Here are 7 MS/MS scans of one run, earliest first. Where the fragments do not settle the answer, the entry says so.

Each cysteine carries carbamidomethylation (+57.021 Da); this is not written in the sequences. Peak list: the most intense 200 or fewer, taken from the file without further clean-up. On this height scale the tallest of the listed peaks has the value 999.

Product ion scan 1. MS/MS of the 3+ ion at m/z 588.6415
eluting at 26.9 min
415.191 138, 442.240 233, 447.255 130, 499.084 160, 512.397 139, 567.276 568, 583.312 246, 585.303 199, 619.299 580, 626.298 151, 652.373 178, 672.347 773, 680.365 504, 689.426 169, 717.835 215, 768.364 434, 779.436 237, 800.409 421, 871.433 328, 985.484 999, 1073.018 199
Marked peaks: [(585.30, "y5"), (672.35, "y6"), (800.41, "y7"), (871.43, "y8"), (985.48, "y9"), (567.28, "b6"), (680.37, "b7"), (779.44, "b8"), (652.37, "a7")]
Likeliest peptide: PGDSPIIVNAQSSSVHR
Confidence in the match: very likely
Formula: C74H122N24O26; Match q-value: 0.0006

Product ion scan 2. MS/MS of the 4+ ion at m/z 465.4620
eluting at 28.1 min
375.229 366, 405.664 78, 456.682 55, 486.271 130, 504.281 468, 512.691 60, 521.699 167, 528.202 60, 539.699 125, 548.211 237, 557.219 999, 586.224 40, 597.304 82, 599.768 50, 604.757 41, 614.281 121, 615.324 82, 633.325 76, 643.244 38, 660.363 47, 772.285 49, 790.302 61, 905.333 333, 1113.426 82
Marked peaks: [(504.28, "y4"), (633.33, "y5"), (586.22, "b5"), (405.66, "b7++"), (1113.43, "b10"), (557.22, "b10++"), (486.27, "y4-H2O"), (548.21, "b10-H2O++"), (604.76, "b11-H2O++")]
Likeliest peptide: AHDFDSHTSDLEEISR
Confidence in the match: very likely
Formula: C77H115N23O31; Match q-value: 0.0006

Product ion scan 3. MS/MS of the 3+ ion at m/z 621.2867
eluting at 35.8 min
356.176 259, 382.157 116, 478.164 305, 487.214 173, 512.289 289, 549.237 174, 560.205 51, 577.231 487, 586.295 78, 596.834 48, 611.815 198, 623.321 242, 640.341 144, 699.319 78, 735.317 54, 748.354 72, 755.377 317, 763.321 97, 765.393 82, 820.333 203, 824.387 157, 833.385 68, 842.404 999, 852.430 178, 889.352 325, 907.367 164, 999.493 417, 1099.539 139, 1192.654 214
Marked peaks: [(512.29, "y5"), (640.34, "y6"), (755.38, "y7"), (842.40, "y8"), (1099.54, "y11"), (478.16, "b4"), (577.23, "b5"), (763.32, "b6"), (820.33, "b7"), (907.37, "b8"), (623.32, "y6-NH3"), (824.39, "y8-H2O"), (560.21, "b5-NH3"), (889.35, "b8-H2O"), (549.24, "a5"), (735.32, "a6")]
Likeliest peptide: M[Oxidation]QSDVWGSISDQGVVTH
Confidence in the match: near certain
Formula: C78H120N22O29S; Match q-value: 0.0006

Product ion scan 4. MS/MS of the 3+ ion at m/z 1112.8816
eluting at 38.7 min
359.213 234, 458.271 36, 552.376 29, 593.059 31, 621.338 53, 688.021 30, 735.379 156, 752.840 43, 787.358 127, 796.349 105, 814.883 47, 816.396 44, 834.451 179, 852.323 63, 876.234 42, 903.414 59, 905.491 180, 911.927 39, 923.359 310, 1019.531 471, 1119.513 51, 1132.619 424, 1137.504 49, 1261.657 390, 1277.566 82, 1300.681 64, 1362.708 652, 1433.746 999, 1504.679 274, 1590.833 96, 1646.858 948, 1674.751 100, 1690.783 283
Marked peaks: [(458.27, "y4"), (621.34, "y5"), (735.38, "y6"), (834.45, "y7"), (905.49, "y8"), (1019.53, "y9"), (1132.62, "y10"), (1261.66, "y11"), (1362.71, "y12"), (1433.75, "y13"), (1646.86, "y16"), (852.32, "b7"), (923.36, "b8"), (1504.68, "b14"), (752.84, "b14++"), (1690.78, "b16"), (787.36, "b15-H2O++")]
Likeliest peptide: SAEYM[Dioxidation]THAPLGSLNSVGGVATEINAVNYVSPR
Confidence in the match: very likely
Formula: C143H226N40O50S; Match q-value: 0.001

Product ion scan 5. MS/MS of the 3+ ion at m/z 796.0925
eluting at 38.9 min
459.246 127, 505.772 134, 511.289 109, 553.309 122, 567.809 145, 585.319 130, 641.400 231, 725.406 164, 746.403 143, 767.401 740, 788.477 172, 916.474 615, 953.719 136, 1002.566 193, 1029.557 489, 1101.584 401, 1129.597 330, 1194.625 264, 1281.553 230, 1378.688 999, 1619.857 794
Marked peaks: [(767.40, "y8"), (585.32, "b5"), (916.47, "b8"), (1029.56, "b9"), (1378.69, "b12"), (1619.86, "b14")]
Likeliest peptide: MRPLSPYAIYADLKPPTSPTPA
Confidence in the match: very likely
Formula: C110H172N26O31S; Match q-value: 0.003

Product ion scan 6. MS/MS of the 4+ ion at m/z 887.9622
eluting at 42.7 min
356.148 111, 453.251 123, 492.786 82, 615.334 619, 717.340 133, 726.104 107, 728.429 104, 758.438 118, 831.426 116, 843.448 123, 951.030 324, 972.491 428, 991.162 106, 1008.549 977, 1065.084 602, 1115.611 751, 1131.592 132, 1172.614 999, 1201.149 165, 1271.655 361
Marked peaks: [(615.33, "y5"), (728.43, "y6"), (843.45, "y7"), (972.49, "y8"), (1172.61, "y10"), (1271.66, "y11"), (831.43, "b15++"), (356.15, "int PEE")]
Likeliest peptide: FKELVDDLAM[Oxidation]QAVANPQVQYVSIEDIPEEIK as its M+1 isotope
Confidence in the match: toss-up

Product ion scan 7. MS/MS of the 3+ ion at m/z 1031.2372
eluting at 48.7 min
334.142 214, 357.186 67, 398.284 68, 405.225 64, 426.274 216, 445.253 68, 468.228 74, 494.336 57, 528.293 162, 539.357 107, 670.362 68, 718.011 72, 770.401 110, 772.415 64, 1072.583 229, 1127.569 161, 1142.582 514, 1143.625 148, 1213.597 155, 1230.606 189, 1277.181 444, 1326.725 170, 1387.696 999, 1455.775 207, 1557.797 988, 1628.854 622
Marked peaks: [(528.29, "y4"), (772.42, "y6"), (1142.58, "y9"), (1455.78, "y12"), (1277.18, "y22++"), (426.27, "b5"), (539.36, "b6"), (670.36, "int PSIFPQ")]
Likeliest peptide: AVLAALPSIFPQIESVLLSP[Oxidation]QEPFPHFK
Confidence in the match: long shot
Could also be: AVLAALPSIFPQIESVLLSPQEP[Oxidation]FPHFK [long shot]
Positional isomers that this scan does not fully resolve.

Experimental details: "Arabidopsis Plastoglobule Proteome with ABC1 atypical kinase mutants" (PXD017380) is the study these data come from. The sample was prepared from Arabidopsis thaliana. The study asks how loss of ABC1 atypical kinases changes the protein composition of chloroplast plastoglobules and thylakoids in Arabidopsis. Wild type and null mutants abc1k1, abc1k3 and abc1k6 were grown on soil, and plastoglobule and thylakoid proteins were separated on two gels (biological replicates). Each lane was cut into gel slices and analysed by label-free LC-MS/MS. Conditions of this sample: strain: Col-0; time: 2.5 weeks growth; medium: soil, 16 hour photoperiod. Peptides were generated by digestion with trypsin. The instrument used was Q Exactive.